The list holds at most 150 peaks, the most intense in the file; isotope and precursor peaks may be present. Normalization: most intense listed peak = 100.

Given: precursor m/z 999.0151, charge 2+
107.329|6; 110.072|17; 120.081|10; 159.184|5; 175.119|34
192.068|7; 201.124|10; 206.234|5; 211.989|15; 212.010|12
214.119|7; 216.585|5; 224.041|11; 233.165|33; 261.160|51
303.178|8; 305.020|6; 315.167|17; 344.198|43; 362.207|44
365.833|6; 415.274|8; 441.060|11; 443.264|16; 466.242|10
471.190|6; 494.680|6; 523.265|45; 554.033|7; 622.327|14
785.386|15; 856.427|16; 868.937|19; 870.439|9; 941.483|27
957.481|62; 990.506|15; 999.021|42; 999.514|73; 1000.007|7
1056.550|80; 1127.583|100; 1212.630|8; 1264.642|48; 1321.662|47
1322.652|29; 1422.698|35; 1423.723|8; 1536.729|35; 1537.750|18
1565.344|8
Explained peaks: 110.072 H immonium, 120.081 F immonium, 175.119 y1, 201.124 internal TV, 214.119 internal VN, 233.165 a2, 261.160 b2, 303.178 y2, 315.167 internal TVN, 344.198 b3-H2O, 362.207 b3, 443.264 b4-H2O, 466.242 y3, 523.265 y4, 622.327 y5, 785.386 y6, 856.427 y7, 868.937 y16^2, 870.439 b8, 941.483 b9, 957.481 y8, 990.506 precursor-NH3^2, 999.021 precursor^2, 999.514 precursor^2 iso1, 1000.007 precursor^2 iso2, 1056.550 y9, 1127.583 y10, 1212.630 b12, 1264.642 y11, 1321.662 y12, 1422.698 y13, 1536.729 y14
Best hit: LFTVNTGHAVTAYVGYQR
How sure: 0.99
Mods: none
Calculated monoisotopic mass: 1996.0167 Da
Error: -0.5 ppm
Explained intensity: 85%
Source protein: Mannitol-1-phosphate 5-dehydrogenase (mtlD, P42957)
Location: 210-227
Protein's organism: Bacillus subtilis

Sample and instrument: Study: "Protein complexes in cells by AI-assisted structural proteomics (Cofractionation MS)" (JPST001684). The sample under study is from Bacillus subtilis subsp. subtilis str. 168. Conditions of this sample: strain: 168. The peptides result from digestion with trypsin. Note that the instrument was Q Exactive.